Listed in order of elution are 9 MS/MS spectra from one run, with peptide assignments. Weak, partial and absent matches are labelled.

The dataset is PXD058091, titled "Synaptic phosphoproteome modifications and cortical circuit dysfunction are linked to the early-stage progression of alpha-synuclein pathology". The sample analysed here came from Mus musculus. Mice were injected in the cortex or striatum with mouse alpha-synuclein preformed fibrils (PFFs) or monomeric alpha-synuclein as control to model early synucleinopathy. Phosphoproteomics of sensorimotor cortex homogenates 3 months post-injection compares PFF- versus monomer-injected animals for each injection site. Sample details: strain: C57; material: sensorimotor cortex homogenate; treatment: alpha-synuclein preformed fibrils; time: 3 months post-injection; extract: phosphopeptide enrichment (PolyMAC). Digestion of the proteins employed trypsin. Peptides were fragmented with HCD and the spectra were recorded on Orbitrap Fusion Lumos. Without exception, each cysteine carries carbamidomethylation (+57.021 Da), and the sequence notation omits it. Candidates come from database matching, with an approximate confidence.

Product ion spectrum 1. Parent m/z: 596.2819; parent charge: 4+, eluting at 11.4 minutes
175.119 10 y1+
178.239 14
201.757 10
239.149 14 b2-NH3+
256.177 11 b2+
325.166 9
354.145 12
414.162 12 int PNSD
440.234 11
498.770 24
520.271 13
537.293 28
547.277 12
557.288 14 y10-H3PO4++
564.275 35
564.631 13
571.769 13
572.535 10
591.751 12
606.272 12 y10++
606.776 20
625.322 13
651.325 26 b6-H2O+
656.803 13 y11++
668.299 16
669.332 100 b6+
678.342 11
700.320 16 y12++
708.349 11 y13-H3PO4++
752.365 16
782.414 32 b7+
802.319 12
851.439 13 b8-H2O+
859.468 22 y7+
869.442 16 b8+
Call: VRPNSDLSNSTGQS(ph)PHHKGQR
Posterior probability: 0.90
Molecular formula: C93H153N36O36P
Error: -0.0 ppm
Bond coverage: 9 of 20
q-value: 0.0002
Organism: Mus musculus

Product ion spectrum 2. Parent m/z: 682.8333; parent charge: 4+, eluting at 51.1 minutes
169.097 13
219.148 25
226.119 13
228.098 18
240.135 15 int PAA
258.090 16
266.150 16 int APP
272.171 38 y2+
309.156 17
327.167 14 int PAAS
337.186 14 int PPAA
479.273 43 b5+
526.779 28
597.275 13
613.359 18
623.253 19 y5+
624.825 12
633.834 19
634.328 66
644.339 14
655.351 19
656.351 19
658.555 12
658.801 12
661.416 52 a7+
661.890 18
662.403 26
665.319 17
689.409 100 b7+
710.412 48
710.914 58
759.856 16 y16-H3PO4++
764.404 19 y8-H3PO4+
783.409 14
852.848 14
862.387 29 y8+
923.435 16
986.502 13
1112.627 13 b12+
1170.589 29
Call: RAPPGPLPPAASPGPPAAS(ph)PPAAPSS(ph)PR
Posterior probability: 0.50
Not ruled out: RAPPGPLPPAASPGPPAAS(ph)PPAAPS(ph)SPR (prob. 0.05); another sequence or form (prob. 0.45)

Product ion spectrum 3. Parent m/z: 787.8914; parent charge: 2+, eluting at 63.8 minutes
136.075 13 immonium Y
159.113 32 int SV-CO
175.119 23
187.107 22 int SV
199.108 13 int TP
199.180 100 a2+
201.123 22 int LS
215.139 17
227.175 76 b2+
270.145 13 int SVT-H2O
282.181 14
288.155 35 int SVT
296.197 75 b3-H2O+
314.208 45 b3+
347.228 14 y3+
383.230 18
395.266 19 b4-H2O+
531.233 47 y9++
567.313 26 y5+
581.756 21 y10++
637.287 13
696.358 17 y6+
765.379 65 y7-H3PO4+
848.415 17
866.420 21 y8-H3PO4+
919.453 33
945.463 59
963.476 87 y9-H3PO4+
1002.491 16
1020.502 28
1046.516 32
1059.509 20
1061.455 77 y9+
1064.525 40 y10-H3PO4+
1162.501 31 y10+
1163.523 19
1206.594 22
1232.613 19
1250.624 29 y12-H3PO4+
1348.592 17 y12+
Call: LLSVTPTS(ph)EGYSIK
Posterior probability: 0.95
Not ruled out: LLSVTPT(ph)SEGYSIK (prob. 0.05)
Molecular formula: C67H112N15O26P
Error: +2.7 ppm
Bond coverage: 7 of 13
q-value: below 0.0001
Organism: Mus musculus

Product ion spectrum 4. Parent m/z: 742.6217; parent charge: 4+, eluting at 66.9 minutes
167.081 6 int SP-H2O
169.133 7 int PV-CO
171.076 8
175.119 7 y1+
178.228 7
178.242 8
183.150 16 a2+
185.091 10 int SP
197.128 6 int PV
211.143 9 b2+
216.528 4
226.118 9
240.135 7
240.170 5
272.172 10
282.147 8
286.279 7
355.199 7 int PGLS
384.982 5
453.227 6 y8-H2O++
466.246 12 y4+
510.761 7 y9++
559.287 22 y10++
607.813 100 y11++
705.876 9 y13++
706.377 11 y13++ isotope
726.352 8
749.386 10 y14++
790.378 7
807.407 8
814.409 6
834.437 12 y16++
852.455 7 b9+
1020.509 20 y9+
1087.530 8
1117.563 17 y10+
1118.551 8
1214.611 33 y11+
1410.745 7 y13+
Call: LPPASTPTSPSS(ph)PGLSPVPPPDKVDGFSR
Posterior probability: 0.30
Not ruled out: LPPASTPTS(ph)PSSPGLSPVPPPDKVDGFSR (prob. 0.20); LPPASTPTSPS(ph)SPGLSPVPPPDKVDGFSR (prob. 0.10); LPPAST(ph)PTSPSSPGLSPVPPPDKVDGFSR (prob. 0.10); another sequence or form (prob. 0.30)

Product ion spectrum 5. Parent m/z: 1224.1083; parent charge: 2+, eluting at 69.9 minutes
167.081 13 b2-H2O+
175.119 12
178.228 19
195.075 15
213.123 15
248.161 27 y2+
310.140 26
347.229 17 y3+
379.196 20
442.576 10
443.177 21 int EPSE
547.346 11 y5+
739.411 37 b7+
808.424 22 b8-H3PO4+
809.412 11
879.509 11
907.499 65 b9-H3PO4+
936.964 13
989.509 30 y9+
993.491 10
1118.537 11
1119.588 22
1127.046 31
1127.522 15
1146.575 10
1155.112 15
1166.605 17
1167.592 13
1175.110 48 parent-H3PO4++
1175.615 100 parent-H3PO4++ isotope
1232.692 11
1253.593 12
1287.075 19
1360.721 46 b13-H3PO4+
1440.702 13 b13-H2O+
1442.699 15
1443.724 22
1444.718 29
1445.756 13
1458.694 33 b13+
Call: SPVLRADS(ph)VPNLEPSEESLVTK
Posterior probability: 0.70
Not ruled out: S(ph)PVLRADSVPNLEPSEESLVTK (prob. 0.20)
Organism: Mus musculus

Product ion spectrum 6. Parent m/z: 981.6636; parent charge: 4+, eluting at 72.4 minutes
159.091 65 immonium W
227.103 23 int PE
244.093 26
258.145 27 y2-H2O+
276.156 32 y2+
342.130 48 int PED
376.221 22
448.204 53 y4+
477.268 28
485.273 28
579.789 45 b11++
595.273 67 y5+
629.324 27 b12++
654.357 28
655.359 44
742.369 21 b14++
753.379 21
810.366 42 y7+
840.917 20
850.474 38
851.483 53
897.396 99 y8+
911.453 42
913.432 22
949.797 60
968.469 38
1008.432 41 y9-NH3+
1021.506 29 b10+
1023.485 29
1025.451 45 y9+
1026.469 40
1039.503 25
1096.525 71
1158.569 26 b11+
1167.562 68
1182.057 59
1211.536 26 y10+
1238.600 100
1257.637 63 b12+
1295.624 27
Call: KCTIAGVAYGHVPEPEDYGCS(ph)PDEWQSSQFGDEK
Posterior probability: 0.45
Not ruled out: KCTIAGVAYGHVPEPEDY(ph)GCSPDEWQSSQFGDEK (prob. 0.45)
Organism: Mus musculus

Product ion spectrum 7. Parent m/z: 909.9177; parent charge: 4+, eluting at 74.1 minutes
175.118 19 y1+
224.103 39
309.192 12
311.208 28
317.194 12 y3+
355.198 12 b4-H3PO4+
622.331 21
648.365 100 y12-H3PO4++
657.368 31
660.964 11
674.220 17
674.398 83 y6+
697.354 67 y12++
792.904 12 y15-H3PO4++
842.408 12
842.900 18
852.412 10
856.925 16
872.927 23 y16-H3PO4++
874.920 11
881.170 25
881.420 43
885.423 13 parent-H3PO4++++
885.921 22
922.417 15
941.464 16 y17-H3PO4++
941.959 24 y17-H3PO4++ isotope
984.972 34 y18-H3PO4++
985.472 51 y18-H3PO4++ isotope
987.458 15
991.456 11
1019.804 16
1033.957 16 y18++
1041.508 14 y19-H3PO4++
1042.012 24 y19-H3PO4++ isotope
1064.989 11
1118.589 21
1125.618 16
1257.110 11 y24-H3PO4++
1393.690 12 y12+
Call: ATS(ph)LKSSEAAGSSSLISHCSSDPADRLS(ph)PFLAAR
Posterior probability: 0.30
Not ruled out: AT(ph)SLKSSEAAGSSSLISHCSSDPADRLS(ph)PFLAAR (prob. 0.25); ATSLKSS(ph)EAAGSSSLISHCSSDPADRLS(ph)PFLAAR (prob. 0.20); ATSLKS(ph)SEAAGSSSLISHCSSDPADRLS(ph)PFLAAR (prob. 0.10); another sequence or form (prob. 0.15)
Organism: Mus musculus

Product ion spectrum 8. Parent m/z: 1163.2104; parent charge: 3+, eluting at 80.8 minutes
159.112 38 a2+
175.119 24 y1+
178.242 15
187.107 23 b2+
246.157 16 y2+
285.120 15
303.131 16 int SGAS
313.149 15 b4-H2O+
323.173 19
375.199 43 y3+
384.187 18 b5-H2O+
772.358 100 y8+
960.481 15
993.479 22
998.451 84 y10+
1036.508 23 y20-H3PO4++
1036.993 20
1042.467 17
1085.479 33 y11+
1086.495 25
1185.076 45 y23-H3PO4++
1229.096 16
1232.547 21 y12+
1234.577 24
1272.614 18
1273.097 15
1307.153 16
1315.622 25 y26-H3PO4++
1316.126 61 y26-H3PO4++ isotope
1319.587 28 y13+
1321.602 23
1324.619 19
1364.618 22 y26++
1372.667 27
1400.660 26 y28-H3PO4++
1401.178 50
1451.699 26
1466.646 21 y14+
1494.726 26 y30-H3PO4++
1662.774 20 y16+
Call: SVSGASTGLSSSPLSSPRS(ph)PVFSFSPEPGAGDEAR
Posterior probability: 0.55
Not ruled out: SVSGASTGLSSSPLSS(ph)PRSPVFSFSPEPGAGDEAR (prob. 0.30); SVSGASTGLSSSPLS(ph)SPRSPVFSFSPEPGAGDEAR (prob. 0.05)
Organism: Mus musculus

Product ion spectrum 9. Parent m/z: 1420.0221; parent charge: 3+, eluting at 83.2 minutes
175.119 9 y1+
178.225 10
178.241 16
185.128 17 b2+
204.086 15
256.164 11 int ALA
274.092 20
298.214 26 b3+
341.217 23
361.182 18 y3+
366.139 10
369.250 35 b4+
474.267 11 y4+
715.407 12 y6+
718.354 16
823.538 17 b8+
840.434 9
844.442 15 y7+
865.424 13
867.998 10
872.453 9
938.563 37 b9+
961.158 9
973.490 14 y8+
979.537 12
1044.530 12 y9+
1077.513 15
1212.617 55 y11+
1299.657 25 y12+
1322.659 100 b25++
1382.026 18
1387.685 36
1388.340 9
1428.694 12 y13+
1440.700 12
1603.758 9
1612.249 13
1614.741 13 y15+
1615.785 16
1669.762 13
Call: IALALNKVDGPDVALKDS(ph)DQVAQSDGEESPAAEEQLLGER
Posterior probability: 0.50
Not ruled out: IALALNKVDGPDVALKDSDQVAQS(ph)DGEESPAAEEQLLGER (prob. 0.40)
Organism: Mus musculus